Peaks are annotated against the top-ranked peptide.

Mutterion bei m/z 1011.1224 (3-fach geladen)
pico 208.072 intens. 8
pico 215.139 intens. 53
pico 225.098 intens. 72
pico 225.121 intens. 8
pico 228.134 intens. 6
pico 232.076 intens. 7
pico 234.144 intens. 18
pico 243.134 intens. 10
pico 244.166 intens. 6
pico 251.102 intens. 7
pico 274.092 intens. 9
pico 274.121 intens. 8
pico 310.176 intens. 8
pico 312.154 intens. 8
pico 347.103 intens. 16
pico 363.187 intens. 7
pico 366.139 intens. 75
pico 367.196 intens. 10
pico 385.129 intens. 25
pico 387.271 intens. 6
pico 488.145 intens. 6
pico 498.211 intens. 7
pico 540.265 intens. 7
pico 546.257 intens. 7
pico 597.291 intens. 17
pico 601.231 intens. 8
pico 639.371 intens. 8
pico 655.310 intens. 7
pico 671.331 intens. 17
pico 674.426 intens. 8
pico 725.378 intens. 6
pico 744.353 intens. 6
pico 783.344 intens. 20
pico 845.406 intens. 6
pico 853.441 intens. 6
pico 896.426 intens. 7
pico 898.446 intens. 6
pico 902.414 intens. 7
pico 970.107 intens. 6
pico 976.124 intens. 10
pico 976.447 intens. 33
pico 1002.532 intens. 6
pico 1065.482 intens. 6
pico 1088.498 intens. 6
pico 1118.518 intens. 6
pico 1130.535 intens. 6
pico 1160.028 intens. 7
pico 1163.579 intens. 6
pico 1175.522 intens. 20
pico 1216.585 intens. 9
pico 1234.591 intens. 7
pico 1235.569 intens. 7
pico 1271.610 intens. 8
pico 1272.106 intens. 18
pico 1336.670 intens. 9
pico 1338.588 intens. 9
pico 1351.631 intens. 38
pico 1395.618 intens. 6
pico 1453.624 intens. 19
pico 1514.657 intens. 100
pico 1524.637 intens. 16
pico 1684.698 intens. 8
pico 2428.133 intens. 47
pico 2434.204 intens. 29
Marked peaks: 310.176 y2 +YK, 597.291 y4 +TE[+57.0215], 744.353 y5 +F, 845.406 y6 +T, 1088.498 y8 +EN, 1175.522 y9 +S, 1338.588 y10 +Y, 1453.624 y11 +D, 1524.637 y12 +A, 1684.698 y13 +C[+57.0215], 243.134 b2 +EL, 1234.591 b11, 225.121 b2-H2O, 312.154 b3-H2O, 546.257 b5-H2O, 1216.585 b11-H2O, 215.139 a2, 347.103 int C[+57.0215]AD
Best candidate: ELSSFIDKGQELC[+57.0215]ADYSENTFTE[+57.0215]YK
Reliability: medium, 65%
Lower-ranked matches: ELSSFIDKGQELC[+57.0215]ADYSENTFTEYK[+57.0215] (very low, 5%); other (very low, 30%)
Observed mass: 3030.345 Da

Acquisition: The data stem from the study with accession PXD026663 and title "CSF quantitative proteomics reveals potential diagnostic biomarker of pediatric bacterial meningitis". The sample derives from Homo sapiens. Label-free proteomics of cerebrospinal fluid from children with bacterial meningitis, viral meningitis and non-infected hospital controls. The aim is to find proteins that distinguish bacterial meningitis from the other groups as diagnostic biomarkers. Conditions of this sample: material: cerebrospinal fluid. The enzyme used for digestion was trypsin. Instrument used: Q Exactive. Note that fragments of known charge are reported as if singly charged.